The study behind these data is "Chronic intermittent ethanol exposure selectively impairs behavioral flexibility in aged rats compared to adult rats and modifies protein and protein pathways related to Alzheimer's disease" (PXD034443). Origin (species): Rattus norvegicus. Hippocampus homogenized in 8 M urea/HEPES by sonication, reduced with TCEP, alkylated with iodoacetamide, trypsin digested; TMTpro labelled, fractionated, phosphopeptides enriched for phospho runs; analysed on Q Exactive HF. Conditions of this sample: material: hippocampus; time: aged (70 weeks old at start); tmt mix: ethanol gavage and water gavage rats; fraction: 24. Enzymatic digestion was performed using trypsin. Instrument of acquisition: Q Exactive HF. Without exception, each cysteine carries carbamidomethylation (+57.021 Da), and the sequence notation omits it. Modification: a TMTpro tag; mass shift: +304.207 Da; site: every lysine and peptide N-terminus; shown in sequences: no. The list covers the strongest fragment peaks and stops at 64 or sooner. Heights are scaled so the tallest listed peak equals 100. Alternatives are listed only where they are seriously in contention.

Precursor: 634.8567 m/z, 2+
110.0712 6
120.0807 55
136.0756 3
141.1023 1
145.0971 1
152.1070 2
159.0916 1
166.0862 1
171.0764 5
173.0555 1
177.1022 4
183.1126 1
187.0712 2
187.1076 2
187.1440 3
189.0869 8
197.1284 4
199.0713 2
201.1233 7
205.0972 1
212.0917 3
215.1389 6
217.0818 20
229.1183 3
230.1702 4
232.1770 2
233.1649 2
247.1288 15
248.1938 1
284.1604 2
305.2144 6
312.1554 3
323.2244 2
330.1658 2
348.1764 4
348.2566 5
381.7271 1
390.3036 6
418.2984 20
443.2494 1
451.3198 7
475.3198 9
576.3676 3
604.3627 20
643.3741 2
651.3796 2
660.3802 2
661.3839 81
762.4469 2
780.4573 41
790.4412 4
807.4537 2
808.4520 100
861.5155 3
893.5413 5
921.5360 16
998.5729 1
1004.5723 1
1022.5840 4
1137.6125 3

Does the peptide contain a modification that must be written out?
Negative.

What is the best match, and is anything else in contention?
1) IGEGFLTDL | 99%

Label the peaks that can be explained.
808.4520: b(5)+, 661.3839: b(4)+, 120.0807: immonium F, 780.4573: a(5)+, 217.0818: int(TD), 604.3627: b(3)+, 418.2984: b(1)+, 921.5360: b(6)+, 247.1288: y(2)+, 475.3198: b(2)+, 189.0869: int(TD-CO), 305.2144: intact tag, 215.1389: int(LT), 390.3036: a(1)+, 893.5413: a(6)+, 197.1284: int(LT-H2O), 1022.5840: b(7)+, 177.1022: int(GF-CO), 348.1764: y(3)+, 790.4412: b(5)-H2O+, 229.1183: y(2)-H2O+, 576.3676: a(3)+, 1137.6125: b(8)+, 187.1440: int(LT-CO), 330.1658: y(3)-H2O+, 643.3741: b(4)-H2O+, 187.0712: int(GE), 199.0713: int(TD-H2O), 1004.5723: b(7)-H2O+, 443.2494: y(4)-H2O+, 205.0972: int(GF)

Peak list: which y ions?
y2 and y3.

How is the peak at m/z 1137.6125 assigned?
What appears at m/z 1137.6125 is b(8)+, namely the first 8 residues (IGEGFLTD), charge 1+.

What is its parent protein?
Glycogen phosphorylase, brain form (Pygb, P53534), residues 508 to 516.